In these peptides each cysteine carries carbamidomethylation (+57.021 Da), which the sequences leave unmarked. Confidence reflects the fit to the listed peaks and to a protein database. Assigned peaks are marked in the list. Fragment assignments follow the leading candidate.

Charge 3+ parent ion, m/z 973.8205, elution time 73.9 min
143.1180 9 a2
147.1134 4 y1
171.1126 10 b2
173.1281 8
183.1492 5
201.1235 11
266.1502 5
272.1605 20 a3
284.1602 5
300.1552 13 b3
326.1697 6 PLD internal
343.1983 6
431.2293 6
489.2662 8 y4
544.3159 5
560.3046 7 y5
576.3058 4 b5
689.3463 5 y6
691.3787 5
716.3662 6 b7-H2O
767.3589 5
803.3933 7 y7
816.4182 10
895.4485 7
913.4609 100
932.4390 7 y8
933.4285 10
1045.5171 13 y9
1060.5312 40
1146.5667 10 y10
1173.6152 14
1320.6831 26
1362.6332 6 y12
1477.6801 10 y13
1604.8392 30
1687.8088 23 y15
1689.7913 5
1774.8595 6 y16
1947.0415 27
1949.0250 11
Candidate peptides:
1. AVEIYASVAQLSPLDSETLENEAN(deam)NIK [tentative, 50%]
2. AVEIYASVAQLSPLDSETLENEANN(deam)IK [tentative, 45%]
From protein: Laminin subunit gamma-1 (LAMC1, P11047)
Residues: 1264-1290
Taxon: Homo sapiens

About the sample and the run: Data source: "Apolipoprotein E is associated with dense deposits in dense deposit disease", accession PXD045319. The sample was taken from Homo sapiens. Recorded for this sample: material: laser-microdissected glomeruli (FFPE kidney biopsy); clinical group: C3 glomerulonephritis. Enzyme used for proteolysis: trypsin.